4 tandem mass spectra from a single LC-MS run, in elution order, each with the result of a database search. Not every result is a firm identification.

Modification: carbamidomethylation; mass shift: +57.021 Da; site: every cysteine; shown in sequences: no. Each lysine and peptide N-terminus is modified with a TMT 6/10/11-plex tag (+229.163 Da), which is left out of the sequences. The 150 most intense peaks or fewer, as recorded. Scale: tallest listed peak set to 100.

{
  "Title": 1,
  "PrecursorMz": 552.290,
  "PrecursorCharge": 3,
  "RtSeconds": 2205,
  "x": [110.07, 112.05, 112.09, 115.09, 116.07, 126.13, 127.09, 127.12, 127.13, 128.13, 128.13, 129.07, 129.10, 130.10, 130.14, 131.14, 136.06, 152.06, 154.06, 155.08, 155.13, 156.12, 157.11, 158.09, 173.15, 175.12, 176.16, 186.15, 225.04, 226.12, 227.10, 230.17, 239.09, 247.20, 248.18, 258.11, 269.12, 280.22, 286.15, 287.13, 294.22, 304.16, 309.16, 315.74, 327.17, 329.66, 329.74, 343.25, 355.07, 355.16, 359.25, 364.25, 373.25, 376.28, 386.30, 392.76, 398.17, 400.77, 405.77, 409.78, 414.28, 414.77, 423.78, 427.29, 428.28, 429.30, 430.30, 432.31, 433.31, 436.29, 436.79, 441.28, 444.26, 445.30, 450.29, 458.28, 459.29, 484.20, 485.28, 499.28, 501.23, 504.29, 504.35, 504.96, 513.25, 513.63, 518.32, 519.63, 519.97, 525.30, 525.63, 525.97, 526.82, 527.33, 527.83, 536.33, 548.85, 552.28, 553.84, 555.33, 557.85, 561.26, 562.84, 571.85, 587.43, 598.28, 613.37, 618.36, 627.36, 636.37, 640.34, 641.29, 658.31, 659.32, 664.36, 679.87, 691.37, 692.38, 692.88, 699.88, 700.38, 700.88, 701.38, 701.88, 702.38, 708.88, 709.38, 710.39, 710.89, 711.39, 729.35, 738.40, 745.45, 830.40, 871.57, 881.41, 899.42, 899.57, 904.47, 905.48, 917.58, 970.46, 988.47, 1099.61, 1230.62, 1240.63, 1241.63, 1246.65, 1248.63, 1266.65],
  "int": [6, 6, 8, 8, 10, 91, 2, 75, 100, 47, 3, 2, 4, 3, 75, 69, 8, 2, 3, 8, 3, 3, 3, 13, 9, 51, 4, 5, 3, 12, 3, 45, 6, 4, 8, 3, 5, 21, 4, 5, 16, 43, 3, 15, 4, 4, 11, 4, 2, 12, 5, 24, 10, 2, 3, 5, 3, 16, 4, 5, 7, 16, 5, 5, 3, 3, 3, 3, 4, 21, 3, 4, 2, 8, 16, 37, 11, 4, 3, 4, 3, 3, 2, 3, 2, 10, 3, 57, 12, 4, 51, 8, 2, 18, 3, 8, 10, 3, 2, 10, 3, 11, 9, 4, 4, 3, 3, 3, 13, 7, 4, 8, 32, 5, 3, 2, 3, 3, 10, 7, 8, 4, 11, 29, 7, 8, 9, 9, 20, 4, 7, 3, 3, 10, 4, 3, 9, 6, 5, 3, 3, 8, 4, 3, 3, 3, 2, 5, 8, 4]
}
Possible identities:
* KAS[+79.9663]TAPGAEER - 0.95
Monoisotopic mass: 1653.8493 Da | Explained intensity: 59% | Measured neutral mass: 1653.848 Da
Assigned peaks:
m/z 112.09: imm. R-NH3
m/z 126.13: tag reporter
m/z 127.12: tag reporter
m/z 127.13: tag reporter
m/z 128.13: tag reporter
m/z 128.13: tag reporter
m/z 130.14: tag reporter
m/z 131.14: tag reporter
m/z 157.11: y_1-H2O
m/z 158.09: y_1-NH3
m/z 175.12: y_1
m/z 226.12: int(APG)
m/z 230.17: intact tag
m/z 258.11: int(GAE)
m/z 286.15: y_2-H2O
m/z 287.13: y_2-NH3
m/z 294.22: b_1²⁺
m/z 304.16: y_2
m/z 327.17: int(TAPG)
m/z 329.66: y_6²⁺
m/z 329.74: b_2²⁺
m/z 355.16: int(PGAE)
m/z 364.25: b_3-H3PO4²⁺
m/z 414.77: b_4-H3PO4²⁺
m/z 450.29: b_5-H3PO4²⁺
m/z 484.20: int(PGAEE)
m/z 499.28: b_5²⁺
m/z 519.63: precursor-H3PO4³⁺
m/z 519.97: precursor-H3PO4³⁺+i
m/z 527.33: b_7-H3PO4²⁺
m/z 527.83: b_7-H3PO4²⁺+i
m/z 561.26: y_5
m/z 562.84: b_8-H3PO4²⁺
m/z 587.43: b_1
m/z 627.36: b_9-H3PO4²⁺
m/z 641.29: y_6-NH3
m/z 658.31: y_6
m/z 659.32: y_6+i
m/z 729.35: y_7
m/z 830.40: y_8
m/z 899.42: y_9-H3PO4
m/z 899.57: b_5-H3PO4
m/z 970.46: y_10-H3PO4

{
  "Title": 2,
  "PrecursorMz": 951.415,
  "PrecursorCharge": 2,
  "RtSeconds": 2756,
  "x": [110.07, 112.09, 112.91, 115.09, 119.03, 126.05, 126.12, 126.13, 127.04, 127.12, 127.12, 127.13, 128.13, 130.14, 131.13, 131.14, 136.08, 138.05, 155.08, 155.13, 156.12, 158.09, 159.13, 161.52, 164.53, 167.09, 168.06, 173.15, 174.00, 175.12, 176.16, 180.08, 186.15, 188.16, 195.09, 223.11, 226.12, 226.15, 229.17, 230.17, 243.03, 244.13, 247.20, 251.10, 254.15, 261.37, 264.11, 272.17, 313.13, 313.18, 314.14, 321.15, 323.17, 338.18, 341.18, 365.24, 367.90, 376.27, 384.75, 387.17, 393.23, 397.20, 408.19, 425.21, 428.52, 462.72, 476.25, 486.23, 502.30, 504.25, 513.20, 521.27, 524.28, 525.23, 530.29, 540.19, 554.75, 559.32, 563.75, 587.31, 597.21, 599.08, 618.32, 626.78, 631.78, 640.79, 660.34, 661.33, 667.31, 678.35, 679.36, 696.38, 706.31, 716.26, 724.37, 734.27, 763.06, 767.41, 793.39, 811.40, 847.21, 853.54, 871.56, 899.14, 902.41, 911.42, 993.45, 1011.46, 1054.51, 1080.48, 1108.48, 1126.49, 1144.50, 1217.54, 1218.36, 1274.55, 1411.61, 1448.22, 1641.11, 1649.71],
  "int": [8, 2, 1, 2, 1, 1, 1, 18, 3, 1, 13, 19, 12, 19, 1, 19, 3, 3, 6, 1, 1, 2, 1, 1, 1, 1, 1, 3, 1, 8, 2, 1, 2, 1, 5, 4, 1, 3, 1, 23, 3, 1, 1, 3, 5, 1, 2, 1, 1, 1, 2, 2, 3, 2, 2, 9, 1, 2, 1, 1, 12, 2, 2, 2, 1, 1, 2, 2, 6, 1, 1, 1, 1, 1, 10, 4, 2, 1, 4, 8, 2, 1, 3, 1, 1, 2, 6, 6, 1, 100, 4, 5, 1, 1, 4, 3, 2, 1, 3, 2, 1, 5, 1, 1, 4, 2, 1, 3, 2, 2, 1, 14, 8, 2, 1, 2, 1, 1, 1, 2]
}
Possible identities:
* YHGHSMS[+79.9663]DPGVSYR - 0.65
* YHGHS[+79.9663]MSDPGVSYR - 0.35
Measured neutral mass: 1900.815 Da
Assigned peaks under the best match:
m/z 110.07: imm. H
m/z 112.09: imm. R-NH3
m/z 126.12: tag reporter
m/z 126.13: tag reporter
m/z 127.12: tag reporter
m/z 127.12: tag reporter
m/z 127.13: tag reporter
m/z 128.13: tag reporter
m/z 130.14: tag reporter
m/z 131.13: tag reporter
m/z 131.14: tag reporter
m/z 136.08: imm. Y
m/z 155.08: int(PG)
m/z 158.09: y_1-NH3
m/z 167.09: int(HG-CO)
m/z 175.12: y_1
m/z 195.09: int(HG)
m/z 223.11: int(SY-CO)
m/z 226.12: int(GVS-H2O)
m/z 230.17: intact tag
m/z 244.13: int(GVS)
m/z 251.10: int(SY)
m/z 254.15: int(PGV)
m/z 321.15: y_2-NH3
m/z 338.18: y_2
m/z 341.18: int(PGVS)
m/z 365.24: a_1
m/z 393.23: b_1
m/z 408.19: y_3-NH3
m/z 425.21: y_3
m/z 502.30: a_2
m/z 504.25: int(PGVSY)
m/z 524.28: y_4
m/z 530.29: b_2
m/z 559.32: a_3
m/z 563.75: b_8-H3PO4²⁺
m/z 587.31: b_3
m/z 640.79: b_10-H3PO4²⁺
m/z 660.34: y_6-H2O
m/z 661.33: y_6-NH3
m/z 678.35: y_6
m/z 679.36: y_6+i
m/z 696.38: a_4
m/z 706.31: y_13-H3PO4²⁺
m/z 724.37: b_4
m/z 811.40: b_5
m/z 993.45: y_9-H3PO4
m/z 1011.46: b_7-H3PO4
m/z 1080.48: y_10-H3PO4
m/z 1126.49: b_8-H3PO4
m/z 1217.54: y_11-H3PO4
m/z 1274.55: y_12-H3PO4
m/z 1411.61: y_13-H3PO4

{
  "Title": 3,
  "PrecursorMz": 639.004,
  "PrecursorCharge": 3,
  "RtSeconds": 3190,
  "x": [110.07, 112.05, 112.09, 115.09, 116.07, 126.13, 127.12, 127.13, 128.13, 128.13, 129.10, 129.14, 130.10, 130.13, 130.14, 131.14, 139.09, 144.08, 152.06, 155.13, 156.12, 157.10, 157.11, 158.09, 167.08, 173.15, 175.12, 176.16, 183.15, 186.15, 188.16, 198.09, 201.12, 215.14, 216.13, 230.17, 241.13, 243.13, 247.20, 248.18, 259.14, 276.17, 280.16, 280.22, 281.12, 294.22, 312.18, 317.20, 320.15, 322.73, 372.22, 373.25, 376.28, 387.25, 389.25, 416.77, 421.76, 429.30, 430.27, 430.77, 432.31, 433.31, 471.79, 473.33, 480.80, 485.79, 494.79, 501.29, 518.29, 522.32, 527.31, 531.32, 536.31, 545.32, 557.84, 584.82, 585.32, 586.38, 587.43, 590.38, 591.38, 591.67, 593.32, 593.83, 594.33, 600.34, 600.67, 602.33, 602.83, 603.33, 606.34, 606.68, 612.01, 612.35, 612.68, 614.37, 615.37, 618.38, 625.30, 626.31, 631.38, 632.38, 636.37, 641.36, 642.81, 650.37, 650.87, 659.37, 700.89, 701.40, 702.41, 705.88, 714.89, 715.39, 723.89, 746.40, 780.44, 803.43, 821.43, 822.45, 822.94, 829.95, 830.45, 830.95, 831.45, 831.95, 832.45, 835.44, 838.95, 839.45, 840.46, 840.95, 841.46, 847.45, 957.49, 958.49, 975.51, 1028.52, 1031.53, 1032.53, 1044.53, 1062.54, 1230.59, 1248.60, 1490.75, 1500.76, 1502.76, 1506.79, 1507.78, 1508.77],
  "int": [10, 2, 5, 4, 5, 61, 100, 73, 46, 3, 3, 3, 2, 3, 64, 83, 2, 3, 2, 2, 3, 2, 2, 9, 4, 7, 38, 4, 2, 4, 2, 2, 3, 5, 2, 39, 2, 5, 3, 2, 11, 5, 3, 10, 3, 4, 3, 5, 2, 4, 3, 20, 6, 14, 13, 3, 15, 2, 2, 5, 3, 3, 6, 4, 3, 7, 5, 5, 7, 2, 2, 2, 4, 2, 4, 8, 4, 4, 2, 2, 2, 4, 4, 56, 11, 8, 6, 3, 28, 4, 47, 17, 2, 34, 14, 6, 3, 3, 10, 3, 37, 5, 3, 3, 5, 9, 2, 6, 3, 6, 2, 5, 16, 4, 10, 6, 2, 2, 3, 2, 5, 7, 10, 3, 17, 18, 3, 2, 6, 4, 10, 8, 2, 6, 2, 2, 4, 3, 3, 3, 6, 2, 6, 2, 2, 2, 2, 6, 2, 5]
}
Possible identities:
* KGES[+79.9663]QTDIEITR - 0.99
Monoisotopic mass: 1913.9865 Da | Explained intensity: 63% | Measured neutral mass: 1913.990 Da
Assigned peaks:
m/z 112.09: imm. R-NH3
m/z 126.13: tag reporter
m/z 127.12: tag reporter
m/z 127.13: tag reporter
m/z 128.13: tag reporter
m/z 128.13: tag reporter
m/z 129.14: tag reporter
m/z 130.13: tag reporter
m/z 130.14: tag reporter
m/z 131.14: tag reporter
m/z 157.11: y_1-H2O
m/z 158.09: y_1-NH3
m/z 175.12: y_1
m/z 215.14: int(IT)
m/z 230.17: intact tag
m/z 243.13: int(IE)
m/z 259.14: y_2-NH3
m/z 276.17: y_2
m/z 294.22: b_1²⁺
m/z 322.73: b_2²⁺
m/z 372.22: y_3-NH3
m/z 387.25: b_3²⁺
m/z 389.25: y_3
m/z 421.76: b_4-H3PO4²⁺
m/z 485.79: b_5-H3PO4²⁺
m/z 518.29: y_4
m/z 536.31: b_6-H3PO4²⁺
m/z 587.43: b_1
m/z 593.83: b_7-H3PO4²⁺
m/z 594.33: b_7-H3PO4²⁺+i
m/z 606.34: precursor-H3PO4³⁺
m/z 606.68: precursor-H3PO4³⁺+i
m/z 631.38: y_5
m/z 632.38: y_5+i
m/z 642.81: b_7²⁺
m/z 650.37: b_8-H3PO4²⁺
m/z 650.87: b_8-H3PO4²⁺+i
m/z 714.89: b_9-H3PO4²⁺
m/z 715.39: b_9-H3PO4²⁺+i
m/z 746.40: y_6
m/z 847.45: y_7
m/z 957.49: y_8-H2O
m/z 975.51: y_8
m/z 1044.53: y_9-H3PO4
m/z 1230.59: y_11-H3PO4

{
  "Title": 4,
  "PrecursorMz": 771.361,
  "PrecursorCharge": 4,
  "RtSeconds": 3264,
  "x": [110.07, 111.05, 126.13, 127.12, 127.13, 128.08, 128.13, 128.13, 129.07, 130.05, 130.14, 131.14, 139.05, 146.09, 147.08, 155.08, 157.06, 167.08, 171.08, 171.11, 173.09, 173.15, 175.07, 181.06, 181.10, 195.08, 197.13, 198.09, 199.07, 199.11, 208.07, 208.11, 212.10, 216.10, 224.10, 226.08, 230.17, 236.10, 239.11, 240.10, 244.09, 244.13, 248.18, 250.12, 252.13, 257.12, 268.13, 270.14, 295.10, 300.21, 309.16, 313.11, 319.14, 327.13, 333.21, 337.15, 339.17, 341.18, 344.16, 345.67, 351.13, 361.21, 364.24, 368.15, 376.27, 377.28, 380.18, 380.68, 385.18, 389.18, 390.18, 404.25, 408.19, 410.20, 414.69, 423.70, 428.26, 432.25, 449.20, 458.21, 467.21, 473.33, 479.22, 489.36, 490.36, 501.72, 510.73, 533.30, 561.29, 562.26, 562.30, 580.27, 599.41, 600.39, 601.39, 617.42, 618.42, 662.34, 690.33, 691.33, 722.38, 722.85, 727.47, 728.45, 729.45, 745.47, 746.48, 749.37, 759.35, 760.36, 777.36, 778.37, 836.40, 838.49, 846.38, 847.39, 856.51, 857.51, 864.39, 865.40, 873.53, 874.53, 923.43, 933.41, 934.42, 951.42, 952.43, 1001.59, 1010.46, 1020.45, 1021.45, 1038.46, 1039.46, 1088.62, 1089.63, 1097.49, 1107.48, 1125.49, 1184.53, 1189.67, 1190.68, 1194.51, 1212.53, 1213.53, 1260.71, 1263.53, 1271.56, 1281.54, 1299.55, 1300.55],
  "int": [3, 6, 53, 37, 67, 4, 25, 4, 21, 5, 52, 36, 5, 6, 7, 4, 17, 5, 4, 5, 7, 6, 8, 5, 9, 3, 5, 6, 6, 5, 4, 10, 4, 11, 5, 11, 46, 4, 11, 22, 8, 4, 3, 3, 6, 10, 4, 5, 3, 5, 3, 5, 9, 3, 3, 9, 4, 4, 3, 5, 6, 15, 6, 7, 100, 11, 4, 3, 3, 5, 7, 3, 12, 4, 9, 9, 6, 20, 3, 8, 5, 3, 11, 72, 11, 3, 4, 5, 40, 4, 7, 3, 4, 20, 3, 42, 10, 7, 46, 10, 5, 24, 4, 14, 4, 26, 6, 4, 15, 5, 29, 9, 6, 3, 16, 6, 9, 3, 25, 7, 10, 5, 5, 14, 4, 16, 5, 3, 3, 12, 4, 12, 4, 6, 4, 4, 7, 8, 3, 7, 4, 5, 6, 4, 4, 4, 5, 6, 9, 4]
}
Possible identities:
* MAEESSSSSSSSS[+79.9663]PTAATSQQQQLK - 0.75
* MAEESSSSSSSS[+79.9663]SPTAATSQQQQLK - 0.10
* MAEESSSSSSSSSPT[+79.9663]AATSQQQQLK - 0.10
Measured neutral mass: 3081.415 Da
Assigned peaks under the best match:
m/z 126.13: tag reporter
m/z 127.12: tag reporter
m/z 127.13: tag reporter
m/z 128.13: tag reporter
m/z 128.13: tag reporter
m/z 130.14: tag reporter
m/z 131.14: tag reporter
m/z 147.08: int(SS-CO)
m/z 155.08: int(TA-H2O)
m/z 157.06: int(SS-H2O)
m/z 171.11: int(PT-CO)
m/z 173.09: int(TA)
m/z 175.07: int(SS)
m/z 181.10: int(PT-H2O)
m/z 198.09: int(SQ-H2O)
m/z 199.11: int(PT)
m/z 216.10: int(SQ)
m/z 230.17: intact tag
m/z 244.13: int(TAA)
m/z 252.13: int(PTA-H2O)
m/z 257.12: int(QQ)
m/z 270.14: int(PTA)
m/z 333.21: a_1
m/z 341.18: int(PTAA)
m/z 344.16: int(SQQ)
m/z 361.21: b_1
m/z 376.27: y_1
m/z 377.28: y_1+i
m/z 385.18: int(QQQ)
m/z 404.25: a_2
m/z 432.25: b_2
m/z 489.36: y_2
m/z 490.36: y_2+i
m/z 533.30: a_3
m/z 561.29: b_3
m/z 562.30: b_3+i
m/z 599.41: y_3-H2O
m/z 600.39: y_3-NH3
m/z 601.39: y_3-NH3+i
m/z 617.42: y_3
m/z 618.42: y_3+i
m/z 662.34: a_4
m/z 690.33: b_4
m/z 691.33: b_4+i
m/z 727.47: y_4-H2O
m/z 728.45: y_4-NH3
m/z 729.45: y_4-NH3+i
m/z 745.47: y_4
m/z 746.48: y_4+i
m/z 749.37: a_5
m/z 759.35: b_5-H2O
m/z 760.36: b_5-H2O+i
m/z 777.36: b_5
m/z 778.37: b_5+i
m/z 836.40: a_6
m/z 846.38: b_6-H2O
m/z 847.39: b_6-H2O+i
m/z 856.51: y_5-NH3
m/z 857.51: y_5-NH3+i
m/z 864.39: b_6
m/z 865.40: b_6+i
m/z 873.53: y_5
m/z 874.53: y_5+i
m/z 923.43: a_7
m/z 933.41: b_7-H2O
m/z 934.42: b_7-H2O+i
m/z 951.42: b_7
m/z 952.43: b_7+i
m/z 1001.59: y_6
m/z 1010.46: a_8
m/z 1020.45: b_8-H2O
m/z 1021.45: b_8-H2O+i
m/z 1038.46: b_8
m/z 1039.46: b_8+i
m/z 1088.62: y_7
m/z 1089.63: y_7+i
m/z 1097.49: a_9
m/z 1107.48: b_9-H2O
m/z 1125.49: b_9
m/z 1184.53: a_10
m/z 1189.67: y_8
m/z 1190.68: y_8+i
m/z 1194.51: b_10-H2O
m/z 1212.53: b_10
m/z 1213.53: b_10+i
m/z 1260.71: y_9
m/z 1271.56: a_11
m/z 1281.54: b_11-H2O
m/z 1299.55: b_11
m/z 1300.55: b_11+i

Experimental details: Sample organism: Homo sapiens. The digest was prepared with trypsin. Data acquired on Q Exactive.